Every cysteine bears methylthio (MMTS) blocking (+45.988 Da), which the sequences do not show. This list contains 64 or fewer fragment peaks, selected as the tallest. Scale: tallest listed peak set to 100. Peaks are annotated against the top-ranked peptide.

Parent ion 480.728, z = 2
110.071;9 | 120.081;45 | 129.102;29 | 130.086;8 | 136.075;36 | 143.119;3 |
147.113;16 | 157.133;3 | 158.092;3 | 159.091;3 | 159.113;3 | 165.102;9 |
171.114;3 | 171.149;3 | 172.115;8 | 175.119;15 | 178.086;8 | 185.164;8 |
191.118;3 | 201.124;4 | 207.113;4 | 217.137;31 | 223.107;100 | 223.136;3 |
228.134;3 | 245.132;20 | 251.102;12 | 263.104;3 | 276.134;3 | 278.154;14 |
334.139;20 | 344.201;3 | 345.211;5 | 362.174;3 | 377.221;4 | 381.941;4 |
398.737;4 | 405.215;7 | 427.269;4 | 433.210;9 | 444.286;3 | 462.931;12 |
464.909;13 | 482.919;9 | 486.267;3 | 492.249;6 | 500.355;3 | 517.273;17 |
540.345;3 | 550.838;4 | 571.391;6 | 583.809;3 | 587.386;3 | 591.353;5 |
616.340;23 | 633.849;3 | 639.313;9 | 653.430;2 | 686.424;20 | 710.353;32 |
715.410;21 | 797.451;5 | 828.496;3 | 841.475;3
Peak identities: 147.11: y1 +K; 278.15: y2 +M; 377.22: y3 +V; 492.25: y4 +D; 639.31: y5 +F; 710.35: y6 +A; 251.10: b2 +SY; 129.10: y1-H2O; 130.09: y1-NH3; 223.11: a2; 263.10: int FD; 334.14: int AFD; 362.17: int FDV; 433.21: int AFDV; 120.08: imm(F); 136.08: imm(Y)
Peptide call: SYAFDVMK (99%)
Elemental formula: C44H65N9O13S; Calculated mass: 959.4423 Da; Intensity explained: 51%; Bond coverage: 6 of 7; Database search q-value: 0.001; Residues the ladder does not order: S1-Y2

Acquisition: The proteins underwent trypsin digestion. Data were collected with HCD fragmentation on Orbitrap Exploris 480.